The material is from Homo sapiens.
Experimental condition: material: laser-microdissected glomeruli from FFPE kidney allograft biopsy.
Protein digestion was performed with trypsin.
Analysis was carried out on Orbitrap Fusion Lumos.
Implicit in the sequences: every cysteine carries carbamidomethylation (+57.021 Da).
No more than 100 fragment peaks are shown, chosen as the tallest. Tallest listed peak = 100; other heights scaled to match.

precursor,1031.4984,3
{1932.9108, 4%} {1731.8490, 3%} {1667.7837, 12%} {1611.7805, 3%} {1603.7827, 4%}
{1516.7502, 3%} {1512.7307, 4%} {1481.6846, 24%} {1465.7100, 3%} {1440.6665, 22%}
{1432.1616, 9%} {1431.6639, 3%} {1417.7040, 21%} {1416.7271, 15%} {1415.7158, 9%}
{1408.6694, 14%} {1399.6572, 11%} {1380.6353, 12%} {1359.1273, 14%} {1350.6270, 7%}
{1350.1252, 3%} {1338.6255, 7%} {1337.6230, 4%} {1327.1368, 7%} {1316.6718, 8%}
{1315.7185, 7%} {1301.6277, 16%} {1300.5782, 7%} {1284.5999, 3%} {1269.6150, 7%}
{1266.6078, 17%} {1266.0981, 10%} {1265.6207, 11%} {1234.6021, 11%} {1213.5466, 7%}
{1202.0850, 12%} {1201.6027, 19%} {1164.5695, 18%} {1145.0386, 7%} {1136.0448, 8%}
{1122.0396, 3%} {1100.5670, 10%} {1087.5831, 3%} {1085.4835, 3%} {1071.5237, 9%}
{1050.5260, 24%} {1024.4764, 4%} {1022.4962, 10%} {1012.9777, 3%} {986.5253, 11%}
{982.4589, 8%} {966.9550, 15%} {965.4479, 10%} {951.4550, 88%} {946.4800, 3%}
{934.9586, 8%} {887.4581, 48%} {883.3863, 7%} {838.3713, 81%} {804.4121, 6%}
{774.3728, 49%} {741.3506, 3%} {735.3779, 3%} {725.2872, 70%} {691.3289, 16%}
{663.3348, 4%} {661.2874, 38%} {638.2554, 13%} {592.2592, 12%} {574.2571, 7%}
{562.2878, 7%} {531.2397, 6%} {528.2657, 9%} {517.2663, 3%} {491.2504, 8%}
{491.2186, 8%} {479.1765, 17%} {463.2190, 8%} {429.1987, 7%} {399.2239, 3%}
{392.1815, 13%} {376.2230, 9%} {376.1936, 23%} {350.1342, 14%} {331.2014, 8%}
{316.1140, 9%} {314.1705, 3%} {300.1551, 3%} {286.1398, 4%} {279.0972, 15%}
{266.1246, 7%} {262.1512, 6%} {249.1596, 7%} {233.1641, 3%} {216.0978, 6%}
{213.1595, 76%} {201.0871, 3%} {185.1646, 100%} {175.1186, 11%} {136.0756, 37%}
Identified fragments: 175.1186 y1+, 262.1512 y2+, 376.1936 y3+, 491.2186 y4+, 638.2554 y5+, 725.2872 y6+, 838.3713 y7+, 951.4550 y8+, 1050.5260 y9+, 1164.5695 y10+, 1265.6207 y11+, 1380.6353 y12+, 1481.6846 y13+, 741.3506 y13++, 1667.7837 y15+, 1932.9108 y17+, 966.9550 y17++, 1145.0386 y20++, 1266.0981 y22++, 1440.6665 y25++, 213.1595 b2+, 376.2230 b3+, 491.2504 b4+, 562.2878 b5+, 691.3289 b6+, 804.4121 b7+, 1512.7307 b13+, 1611.7805 b14+, 1071.5237 b19++, 1301.6277 b23++, 574.2571 y5-CH4SO+, 661.2874 y6-CH4SO+, 774.3728 y7-CH4SO+, 887.4581 y8-CH4SO+, 986.5253 y9-CH4SO+, 1100.5670 y10-CH4SO+, 1516.7502 y14-CH4SO+, 1603.7827 y15-CH4SO+, 1731.8490 y16-CH4SO+, 934.9586 y17-CH4SO++, 1136.0448 y20-H2O++, 1431.6639 y25-H2O++, 1432.1616 y25-NH3++, 1408.6694 b12-NH3+, 1012.9777 b18-H2O++, 1350.6270 b24-NH3++, 185.1646 a2+, 663.3348 a6+, 201.0871 AE internal, 216.0978 QS internal, 266.1246 HQ internal, 279.0972 YD internal, 314.1705 AEI internal, 316.1140 DAE internal, 350.1342 YDA internal, 392.1815 LYD internal, 429.1987 DAEI internal, 463.2190 LYDA internal, 479.1765 YDAE internal, 136.0756 immonium Y, 1266.6078 y22++ isotope
Top candidate: VLYDAEIS[Formyl]QIHQSVTDTNVILSM[Oxidation]DNSR
Probability: 85%
Could also be: something unlisted (confidence 15%)
Molecular formula: C130H210N36O49S; Backbone bonds with an ion: 22 of 26; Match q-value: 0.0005; Organism: Homo sapiens; Neutral mass: 3091.473 Da